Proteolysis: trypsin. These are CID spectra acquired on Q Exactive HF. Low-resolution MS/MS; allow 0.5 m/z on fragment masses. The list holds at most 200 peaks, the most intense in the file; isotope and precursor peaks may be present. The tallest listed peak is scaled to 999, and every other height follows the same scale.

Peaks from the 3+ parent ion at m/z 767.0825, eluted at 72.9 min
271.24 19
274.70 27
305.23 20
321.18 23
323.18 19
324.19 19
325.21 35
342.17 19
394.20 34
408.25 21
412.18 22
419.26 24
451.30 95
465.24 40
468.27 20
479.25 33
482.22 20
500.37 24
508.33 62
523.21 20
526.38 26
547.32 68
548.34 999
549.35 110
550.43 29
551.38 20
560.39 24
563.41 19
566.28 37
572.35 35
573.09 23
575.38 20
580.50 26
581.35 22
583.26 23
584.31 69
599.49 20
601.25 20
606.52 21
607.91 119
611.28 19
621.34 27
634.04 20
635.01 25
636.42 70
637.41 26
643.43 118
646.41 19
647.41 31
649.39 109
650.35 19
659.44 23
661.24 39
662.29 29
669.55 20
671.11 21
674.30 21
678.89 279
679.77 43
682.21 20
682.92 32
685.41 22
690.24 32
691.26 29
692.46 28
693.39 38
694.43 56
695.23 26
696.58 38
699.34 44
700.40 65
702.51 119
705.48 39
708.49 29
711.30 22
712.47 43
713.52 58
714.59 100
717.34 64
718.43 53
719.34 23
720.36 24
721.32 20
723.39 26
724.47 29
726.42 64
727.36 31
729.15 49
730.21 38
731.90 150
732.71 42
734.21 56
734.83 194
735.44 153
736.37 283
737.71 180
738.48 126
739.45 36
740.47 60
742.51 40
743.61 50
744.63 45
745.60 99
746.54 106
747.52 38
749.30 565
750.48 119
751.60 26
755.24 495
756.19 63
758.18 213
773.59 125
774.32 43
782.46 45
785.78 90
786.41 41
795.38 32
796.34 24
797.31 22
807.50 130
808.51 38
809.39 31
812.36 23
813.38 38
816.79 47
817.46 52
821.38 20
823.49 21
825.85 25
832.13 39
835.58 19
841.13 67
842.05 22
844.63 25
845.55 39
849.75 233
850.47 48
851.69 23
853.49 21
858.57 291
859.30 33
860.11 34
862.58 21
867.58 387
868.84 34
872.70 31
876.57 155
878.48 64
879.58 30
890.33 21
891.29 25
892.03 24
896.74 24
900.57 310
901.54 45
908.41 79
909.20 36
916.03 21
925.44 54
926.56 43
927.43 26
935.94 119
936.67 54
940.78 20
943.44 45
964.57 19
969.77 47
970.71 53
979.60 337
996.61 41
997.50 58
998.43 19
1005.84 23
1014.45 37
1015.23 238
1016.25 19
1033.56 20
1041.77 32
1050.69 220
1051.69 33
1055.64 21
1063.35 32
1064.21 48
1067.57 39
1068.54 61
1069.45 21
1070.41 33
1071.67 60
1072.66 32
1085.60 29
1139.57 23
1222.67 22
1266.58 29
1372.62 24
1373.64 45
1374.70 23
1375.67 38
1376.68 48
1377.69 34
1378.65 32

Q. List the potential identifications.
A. QAAASATQTIAAAQHAASTPK[TMTpro] (confidence 99%)

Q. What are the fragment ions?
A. 548.34 y2, 867.58 b19-18^2, 979.60 y17^2, 900.57 y15^2, 736.37 y4, 678.89 y11^2, 1015.23 y18^2, 849.75 y14^2, 1050.69 y19^2, 876.57 b19^2, 735.44 y12^2, 807.50 y5, 773.59 b17-18^2, 607.91 y9^2, 702.51 b15-18^2, 935.94 y16^2, 643.43 y10^2, 549.35 y2 iso1, 649.39 y3, 451.30 y1, 785.78 y13^2, 878.48 y6, 943.44 b10, 808.51 y5 iso1, 1014.45 b11, 879.58 y6 iso1, 1085.60 b12, 601.25 b7, 650.35 y3 iso1

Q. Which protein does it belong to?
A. Talin-1 (TLN1, Q9Y490), residues 923 to 943.

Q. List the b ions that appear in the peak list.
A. b7, b10, b11, b12 and b19.

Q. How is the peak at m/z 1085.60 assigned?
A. The m/z 1085.60 peak is b12, meaning the first 12 residues (QAAASATQTIAA), charge 1+.